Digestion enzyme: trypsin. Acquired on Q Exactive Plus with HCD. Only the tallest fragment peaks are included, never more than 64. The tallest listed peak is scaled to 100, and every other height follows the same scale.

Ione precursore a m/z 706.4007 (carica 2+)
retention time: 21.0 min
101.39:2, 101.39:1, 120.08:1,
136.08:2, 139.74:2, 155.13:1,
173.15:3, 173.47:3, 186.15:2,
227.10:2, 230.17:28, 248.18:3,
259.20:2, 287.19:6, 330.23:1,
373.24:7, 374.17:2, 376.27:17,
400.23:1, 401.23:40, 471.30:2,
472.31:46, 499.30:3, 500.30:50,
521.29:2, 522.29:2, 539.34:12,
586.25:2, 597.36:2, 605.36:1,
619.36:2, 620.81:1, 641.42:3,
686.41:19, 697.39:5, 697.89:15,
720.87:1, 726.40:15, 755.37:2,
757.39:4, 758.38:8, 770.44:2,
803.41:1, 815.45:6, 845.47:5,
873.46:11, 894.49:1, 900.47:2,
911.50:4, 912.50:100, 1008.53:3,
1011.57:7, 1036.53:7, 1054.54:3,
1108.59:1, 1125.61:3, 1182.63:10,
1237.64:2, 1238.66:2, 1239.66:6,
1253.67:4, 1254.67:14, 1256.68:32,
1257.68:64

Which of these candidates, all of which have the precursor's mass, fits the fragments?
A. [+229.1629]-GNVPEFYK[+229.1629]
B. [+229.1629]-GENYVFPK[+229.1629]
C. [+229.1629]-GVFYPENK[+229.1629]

[+229.1629]-GNVPEFYK[+229.1629], listed as A.

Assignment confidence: very strong, 99%
Peaks accounted for: y1 (376.27); y2 (539.34); y3 (686.41); y4 (815.45); y5 (912.50); y6 (1011.57); y7 (1125.61); b1 (287.19); b2 (401.23); b3 (500.30); b4 (597.36); b5 (726.40); b6 (873.46); b7 (1036.53); y5-H2O (894.49); y7-NH3 (1108.59); a1 (259.20); a2 (373.24); a3 (472.31); a6 (845.47); a7 (1008.53); p-H2O++ (697.39); p-NH3++ (697.89); int(PE) (227.10); int(PEF) (374.17); imm. F (120.08); imm. Y (136.08); tag ion (230.17)